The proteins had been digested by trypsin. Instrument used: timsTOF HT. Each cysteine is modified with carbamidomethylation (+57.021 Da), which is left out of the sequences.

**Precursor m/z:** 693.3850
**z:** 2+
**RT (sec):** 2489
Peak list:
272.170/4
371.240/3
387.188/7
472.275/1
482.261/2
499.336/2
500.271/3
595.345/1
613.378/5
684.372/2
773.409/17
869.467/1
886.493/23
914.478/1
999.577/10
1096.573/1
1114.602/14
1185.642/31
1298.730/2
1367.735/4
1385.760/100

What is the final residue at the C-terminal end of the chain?
R = arginine.

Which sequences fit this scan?
1. SIADILCNKVPR (prob. 99%)

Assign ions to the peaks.
272.17 (y2), 371.24 (y3), 499.34 (y4), 613.38 (y5), 773.41 (y6), 886.49 (y7), 999.58 (y8), 1185.64 (y10), 1298.73 (y11), 387.19 (b4), 500.27 (b5), 1114.60 (b10), 869.47 (y7-NH3), 482.26 (b5-H2O), 595.35 (b6-H2O), 1096.57 (b10-H2O), 472.28 (a5), 684.37 (prec-H2O^2+), 1385.76 (prec)

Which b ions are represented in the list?
b4, b5 and b10.